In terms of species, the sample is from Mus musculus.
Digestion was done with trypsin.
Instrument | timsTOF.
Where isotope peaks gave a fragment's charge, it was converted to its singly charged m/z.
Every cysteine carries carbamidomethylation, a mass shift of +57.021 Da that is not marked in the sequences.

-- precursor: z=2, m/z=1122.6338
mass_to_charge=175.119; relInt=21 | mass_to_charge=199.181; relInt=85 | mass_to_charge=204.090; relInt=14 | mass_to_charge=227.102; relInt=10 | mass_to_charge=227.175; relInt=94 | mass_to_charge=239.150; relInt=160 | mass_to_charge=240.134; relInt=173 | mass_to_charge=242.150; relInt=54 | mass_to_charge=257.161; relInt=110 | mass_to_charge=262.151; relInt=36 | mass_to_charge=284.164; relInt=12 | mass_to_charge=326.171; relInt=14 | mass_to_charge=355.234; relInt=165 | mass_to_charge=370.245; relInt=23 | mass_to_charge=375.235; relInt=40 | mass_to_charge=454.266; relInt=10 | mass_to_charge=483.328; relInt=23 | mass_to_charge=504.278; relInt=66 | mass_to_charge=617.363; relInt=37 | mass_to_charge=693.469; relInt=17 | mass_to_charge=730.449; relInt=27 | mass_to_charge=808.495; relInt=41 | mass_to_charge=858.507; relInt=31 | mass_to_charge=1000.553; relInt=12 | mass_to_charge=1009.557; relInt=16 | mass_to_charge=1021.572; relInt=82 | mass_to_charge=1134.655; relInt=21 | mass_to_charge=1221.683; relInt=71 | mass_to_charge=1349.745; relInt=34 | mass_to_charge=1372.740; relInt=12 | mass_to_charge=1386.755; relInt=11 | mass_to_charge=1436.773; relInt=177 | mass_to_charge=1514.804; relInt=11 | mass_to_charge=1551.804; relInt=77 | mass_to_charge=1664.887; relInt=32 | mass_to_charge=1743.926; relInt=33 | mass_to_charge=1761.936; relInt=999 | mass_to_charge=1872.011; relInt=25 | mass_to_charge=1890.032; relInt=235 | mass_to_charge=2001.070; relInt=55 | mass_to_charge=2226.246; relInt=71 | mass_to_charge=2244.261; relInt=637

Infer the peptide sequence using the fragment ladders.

The neutral mass calculated from the precursor m/z 1122.6338 and charge 2+ is 2243.253 Da.

y ladder, read from the C-terminal end, beginning with water plus a proton (19.018):
y1 175.119: +156.101 = R
y2 262.151: +87.032 = S
y3 375.235: +113.084 = L/I
y4 504.278: +129.043 = E
y5 617.363: +113.085 = L/I
y6 730.449: +113.086 = L/I
y7 858.507: +128.058 = Q
y8 1021.572: +163.065 = Y
y9 1134.655: +113.083 = L/I
y10 1221.683: +87.028 = S
y11 1349.745: +128.062 = Q
y12 1436.773: +87.028 = S
y13 1551.804: +115.031 = D
y14 1664.887: +113.083 = L/I
y15 1761.936: +97.049 = P
y16 1890.032: +128.096 = K
The gap from the last y ion to the whole peptide (MH+) is 354.23, which corresponds to a gap (residues unknown)

From a start of one proton (1.007), the b ions read from the N-terminal end:
b2 227.175: +226.168 = possibly L/I + L/I
b3 355.234: +128.059 = Q
b4 483.328: +128.094 = K
b6 693.469: +210.141 = a gap that could be L/I + P
b7 808.495: +115.026 = D
b 1386.755: +578.260 = a gap (residues unknown)

What the steps support is [226.168 Da]QKPLDSQSLYQLLELSR; they leave the rest open. Leu and Ile weigh the same, so both are written L.

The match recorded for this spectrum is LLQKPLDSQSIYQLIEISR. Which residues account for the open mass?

226.168 Da is LL, whose residues add up to 226.168.
Calculated mass 2243.253 Da; observed 2243.253 Da.

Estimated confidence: high, 99%
Annotation: y1 (175.119) | y2 (262.151) | y3 (375.235) | y4 (504.278) | y5 (617.363) | y6 (730.449) | y7 (858.507) | y8 (1021.572) | y9 (1134.655) | y10 (1221.683) | y11 (1349.745) | y12 (1436.773) | y13 (1551.804) | y14 (1664.887) | y15 (1761.936) | y16 (1890.032) | y17++ (1009.557) | b2 (227.175) | b3 (355.234) | b4 (483.328) | b6 (693.469) | b7 (808.495) | b12 (1386.755) | y15-H2O (1743.926) | y16-H2O (1872.011) | y17-NH3 (2001.070) | y17-H2O++ (1000.553) | a2 (199.181) | precursor (2244.261) | int. LQ (242.150) | int. QK (257.161) | int. PLD (326.171) | int. LQK (370.245) | int. KPLD (454.266)